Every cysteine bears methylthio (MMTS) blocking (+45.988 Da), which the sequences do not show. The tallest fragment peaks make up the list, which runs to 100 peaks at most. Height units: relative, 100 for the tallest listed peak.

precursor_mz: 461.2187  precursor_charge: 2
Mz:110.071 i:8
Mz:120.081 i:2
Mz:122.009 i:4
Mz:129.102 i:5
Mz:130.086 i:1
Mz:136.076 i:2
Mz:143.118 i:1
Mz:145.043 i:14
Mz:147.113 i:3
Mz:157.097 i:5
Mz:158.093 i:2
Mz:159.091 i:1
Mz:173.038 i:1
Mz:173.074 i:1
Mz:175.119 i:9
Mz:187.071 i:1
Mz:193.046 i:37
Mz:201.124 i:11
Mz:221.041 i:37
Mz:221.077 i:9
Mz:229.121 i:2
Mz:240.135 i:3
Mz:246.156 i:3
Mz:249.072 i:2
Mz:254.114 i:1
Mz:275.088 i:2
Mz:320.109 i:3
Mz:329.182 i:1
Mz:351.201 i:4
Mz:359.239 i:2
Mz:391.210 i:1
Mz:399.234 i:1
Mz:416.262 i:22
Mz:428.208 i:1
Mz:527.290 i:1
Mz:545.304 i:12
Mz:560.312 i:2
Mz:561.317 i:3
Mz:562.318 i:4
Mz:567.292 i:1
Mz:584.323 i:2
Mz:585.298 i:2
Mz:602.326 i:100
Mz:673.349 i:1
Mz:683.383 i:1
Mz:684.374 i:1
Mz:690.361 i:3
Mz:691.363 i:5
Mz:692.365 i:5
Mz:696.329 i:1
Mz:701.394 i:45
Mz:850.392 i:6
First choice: ACVGEGLAR [99%]
Mods: only the fixed ones
Elemental formula: C36H64N12O12S2
Monoisotopic mass: 920.4208 Da
Mass error: +2.2 ppm
Neutral mass: 920.423 Da
Peak identities: 175.12 (y1), 246.16 (y2), 359.24 (y3), 416.26 (y4), 545.30 (y5), 602.33 (y6), 701.39 (y7), 351.20 (y7^2+), 850.39 (y8), 221.04 (b2), 320.11 (b3), 158.09 (y1-NH3), 399.23 (y4-NH3), 527.29 (y5-H2O), 585.30 (y6-NH3), 683.38 (y7-H2O), 684.37 (y7-NH3), 193.05 (a2), 129.10 (int VG-CO), 157.10 (int VG), 187.07 (int GE), 221.08 (int CV-CO), 249.07 (int CV)

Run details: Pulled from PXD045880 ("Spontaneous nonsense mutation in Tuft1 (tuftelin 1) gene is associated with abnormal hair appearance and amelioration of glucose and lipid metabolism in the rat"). The sample comes from Rattus norvegicus. Enzyme used for proteolysis: trypsin. Instrument and fragmentation method: Orbitrap Exploris 480, HCD.